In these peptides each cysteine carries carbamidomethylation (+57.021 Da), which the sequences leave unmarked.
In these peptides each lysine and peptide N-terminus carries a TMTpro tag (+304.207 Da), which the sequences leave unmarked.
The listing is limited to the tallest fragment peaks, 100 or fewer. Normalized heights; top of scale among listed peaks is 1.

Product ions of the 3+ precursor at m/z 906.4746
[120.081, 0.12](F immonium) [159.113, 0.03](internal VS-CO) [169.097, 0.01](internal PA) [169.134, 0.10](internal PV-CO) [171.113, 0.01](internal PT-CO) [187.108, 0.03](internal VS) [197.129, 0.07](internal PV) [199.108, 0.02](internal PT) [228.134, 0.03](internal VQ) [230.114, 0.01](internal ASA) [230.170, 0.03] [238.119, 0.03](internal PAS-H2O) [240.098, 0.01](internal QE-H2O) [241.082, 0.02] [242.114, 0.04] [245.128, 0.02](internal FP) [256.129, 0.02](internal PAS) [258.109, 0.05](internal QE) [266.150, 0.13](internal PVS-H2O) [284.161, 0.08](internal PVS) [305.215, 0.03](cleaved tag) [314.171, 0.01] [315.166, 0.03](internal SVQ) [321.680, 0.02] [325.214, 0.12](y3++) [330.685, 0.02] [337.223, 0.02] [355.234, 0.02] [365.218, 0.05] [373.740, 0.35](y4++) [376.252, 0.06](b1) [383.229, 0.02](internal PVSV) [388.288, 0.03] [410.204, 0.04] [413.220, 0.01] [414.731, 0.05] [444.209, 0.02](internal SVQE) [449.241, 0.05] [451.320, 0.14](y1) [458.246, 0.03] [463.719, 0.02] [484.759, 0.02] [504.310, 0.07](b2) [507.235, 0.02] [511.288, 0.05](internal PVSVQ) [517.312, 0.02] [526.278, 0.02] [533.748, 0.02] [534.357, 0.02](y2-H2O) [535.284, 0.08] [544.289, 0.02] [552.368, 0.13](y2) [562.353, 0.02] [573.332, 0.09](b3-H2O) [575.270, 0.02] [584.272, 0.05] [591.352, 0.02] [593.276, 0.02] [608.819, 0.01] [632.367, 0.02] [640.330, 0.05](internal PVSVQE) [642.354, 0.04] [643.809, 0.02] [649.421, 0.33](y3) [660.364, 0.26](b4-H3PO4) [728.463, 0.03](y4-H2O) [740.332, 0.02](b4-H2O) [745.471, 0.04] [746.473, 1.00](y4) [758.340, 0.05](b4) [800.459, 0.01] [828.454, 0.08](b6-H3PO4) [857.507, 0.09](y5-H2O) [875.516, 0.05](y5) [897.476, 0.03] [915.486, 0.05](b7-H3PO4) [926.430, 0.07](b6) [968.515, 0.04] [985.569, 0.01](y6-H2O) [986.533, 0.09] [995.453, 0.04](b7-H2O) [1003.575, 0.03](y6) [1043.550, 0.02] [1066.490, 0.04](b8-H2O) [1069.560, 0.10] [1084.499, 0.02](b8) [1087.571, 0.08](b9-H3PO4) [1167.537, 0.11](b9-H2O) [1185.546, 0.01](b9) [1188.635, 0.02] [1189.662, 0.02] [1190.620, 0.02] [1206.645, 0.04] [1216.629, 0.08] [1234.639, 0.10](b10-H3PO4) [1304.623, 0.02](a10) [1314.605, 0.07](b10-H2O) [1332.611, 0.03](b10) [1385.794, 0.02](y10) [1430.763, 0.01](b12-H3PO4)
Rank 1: AQSS[Phospho]PASATFPVSVQEPPTK
ID confidence: leaning
Competing matches: AQS[Phospho]SPASATFPVSVQEPPTK [doubtful]
The peaks do not settle the modification site.
Source protein: Histone deacetylase 4 (HDAC4, P56524)
Position in protein: 630-649
Precursor neutral mass: 2716.402 Da

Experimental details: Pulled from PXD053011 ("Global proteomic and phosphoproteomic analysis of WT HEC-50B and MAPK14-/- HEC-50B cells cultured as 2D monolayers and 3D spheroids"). The sample was taken from Homo sapiens. Experimental condition: strain: HEC-50B; material: cells; time: 12 days culture; extract: phosphopeptides (Fe-NTA enrichment); mixed conditions: wild type and MAPK14 knockout, 2D monolayer and 3D spheroid; fraction: 3. The protein sample was treated with trypsin for digestion. Instrument = Orbitrap Exploris 480; fragmentation = HCD.